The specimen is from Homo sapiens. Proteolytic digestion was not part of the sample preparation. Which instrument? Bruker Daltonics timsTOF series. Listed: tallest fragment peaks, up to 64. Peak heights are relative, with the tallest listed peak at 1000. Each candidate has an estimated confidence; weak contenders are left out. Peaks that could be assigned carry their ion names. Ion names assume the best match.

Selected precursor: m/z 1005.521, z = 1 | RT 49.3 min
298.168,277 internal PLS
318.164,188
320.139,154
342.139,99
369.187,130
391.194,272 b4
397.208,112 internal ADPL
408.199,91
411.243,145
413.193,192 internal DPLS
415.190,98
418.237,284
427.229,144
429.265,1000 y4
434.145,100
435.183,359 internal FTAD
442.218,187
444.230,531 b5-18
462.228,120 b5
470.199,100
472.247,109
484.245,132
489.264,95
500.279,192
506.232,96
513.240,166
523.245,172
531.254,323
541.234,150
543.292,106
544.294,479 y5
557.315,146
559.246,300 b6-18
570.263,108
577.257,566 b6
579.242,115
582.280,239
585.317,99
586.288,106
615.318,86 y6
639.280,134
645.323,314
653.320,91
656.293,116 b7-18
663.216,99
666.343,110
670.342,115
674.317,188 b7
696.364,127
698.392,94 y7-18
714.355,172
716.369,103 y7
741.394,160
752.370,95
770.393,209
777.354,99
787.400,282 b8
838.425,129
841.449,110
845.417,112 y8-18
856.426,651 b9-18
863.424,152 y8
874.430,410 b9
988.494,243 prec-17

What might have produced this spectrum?
AAFTADPLSL (prob. 0.99)

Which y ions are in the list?
y4, y5, y6, y7 and y8.

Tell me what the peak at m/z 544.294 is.
m/z 544.294 is labelled y5, which refers to the last 5 residues (DPLSL), charge 1+.

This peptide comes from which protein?
Arf-GAP with Rho-GAP domain, ANK repeat and PH domain-containing protein 1 (ARAP1, Q96P48), residues 1437 to 1446.

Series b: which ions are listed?
b4, b5, b6, b7, b8 and b9.